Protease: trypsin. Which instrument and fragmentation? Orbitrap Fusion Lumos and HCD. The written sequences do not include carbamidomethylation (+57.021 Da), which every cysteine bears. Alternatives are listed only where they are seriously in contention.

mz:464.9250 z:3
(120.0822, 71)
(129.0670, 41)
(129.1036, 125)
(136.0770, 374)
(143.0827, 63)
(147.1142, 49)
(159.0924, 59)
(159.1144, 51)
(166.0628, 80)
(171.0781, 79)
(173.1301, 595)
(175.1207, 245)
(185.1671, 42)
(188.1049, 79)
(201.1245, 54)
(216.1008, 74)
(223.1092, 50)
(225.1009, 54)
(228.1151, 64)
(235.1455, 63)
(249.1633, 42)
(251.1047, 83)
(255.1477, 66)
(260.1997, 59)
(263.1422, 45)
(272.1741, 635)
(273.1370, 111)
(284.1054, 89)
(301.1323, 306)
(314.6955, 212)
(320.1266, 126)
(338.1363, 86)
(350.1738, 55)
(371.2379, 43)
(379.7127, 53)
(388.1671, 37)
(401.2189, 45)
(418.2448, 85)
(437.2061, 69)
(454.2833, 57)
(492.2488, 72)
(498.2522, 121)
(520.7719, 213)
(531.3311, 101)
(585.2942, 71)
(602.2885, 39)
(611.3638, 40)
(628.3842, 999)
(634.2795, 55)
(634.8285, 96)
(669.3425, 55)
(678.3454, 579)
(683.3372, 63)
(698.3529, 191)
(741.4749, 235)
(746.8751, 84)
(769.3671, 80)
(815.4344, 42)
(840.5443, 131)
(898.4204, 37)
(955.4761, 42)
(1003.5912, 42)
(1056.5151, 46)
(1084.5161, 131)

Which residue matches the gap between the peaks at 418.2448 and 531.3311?
A residue mass of 113.0841, that of leucine or isoleucine (L/I), matches the observed gap of 113.0863.

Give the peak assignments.
175.12 y1; 418.24 y3; 531.33 y4; 628.38 y5; 314.70 y5 2+; 741.47 y6; 371.24 y6 2+; 840.54 y7; 216.10 b2; 401.22 y3-NH3; 188.10 a2; 320.13 SSY-H2O internal; 338.14 SSY internal; 350.17 SYV internal; 437.21 SSYV internal; 136.08 Imm-Y

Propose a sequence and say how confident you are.
#1 NTSSYVIPLKDR	0.99

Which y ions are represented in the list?
y1, y3, y4, y5, y6 and y7.

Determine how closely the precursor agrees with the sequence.
Calculation gives m/z 464.9209, hence an error of +8.8 ppm.

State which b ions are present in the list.
b2.

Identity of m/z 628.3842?
m/z 628.3842 is due to y5, that is, the last 5 residues (PLKDR), charge 1+.